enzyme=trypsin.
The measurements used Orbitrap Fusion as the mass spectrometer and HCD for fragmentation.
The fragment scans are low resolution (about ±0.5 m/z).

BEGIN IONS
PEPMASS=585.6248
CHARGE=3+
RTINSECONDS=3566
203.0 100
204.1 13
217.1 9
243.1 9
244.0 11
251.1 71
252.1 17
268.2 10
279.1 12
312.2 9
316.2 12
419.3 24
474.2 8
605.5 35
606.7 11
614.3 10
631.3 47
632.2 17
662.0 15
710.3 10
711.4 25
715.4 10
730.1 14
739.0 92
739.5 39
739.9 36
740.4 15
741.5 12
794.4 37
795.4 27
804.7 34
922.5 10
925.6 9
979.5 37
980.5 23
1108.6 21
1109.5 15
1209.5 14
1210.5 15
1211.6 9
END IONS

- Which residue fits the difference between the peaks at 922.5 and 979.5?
  A gap of 57.0 fits glycine (G), residue mass 57.0.

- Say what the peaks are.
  [(419.3, "y(3)+ +IMR"), (631.3, "y(5)+ +PD"), (316.2, "y(5)++"), (794.4, "y(6)+ +Y"), (922.5, "y(7)+ +K"), (979.5, "y(8)+ +G"), (1108.6, "y(9)+ +E"), (1209.5, "y(10)+ +T"), (605.5, "y(10)++"), (662.0, "y(11)++ +L"), (710.3, "y(12)++ +P"), (474.2, "y(12)+++"), (739.0, "y(13)++ +G"), (804.7, "y(14)++ +M"), (279.1, "b(2)+ +FM"), (217.1, "b(4)++ +GP"), (614.3, "y(5)-NH3+"), (730.1, "y(13)-H2O++"), (251.1, "a(2)+"), (632.2, "y(5)+ iso1"), (980.5, "y(8)+ iso1"), (1109.5, "y(9)+ iso1")]

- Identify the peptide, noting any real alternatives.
  FMGPLTEGKYPDIMR, 99%

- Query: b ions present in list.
  b2 and b4.

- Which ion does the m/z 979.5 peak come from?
  Ion y(8)+ is the peak at m/z 979.5: the last 8 residues (GKYPDIMR), charge 1+.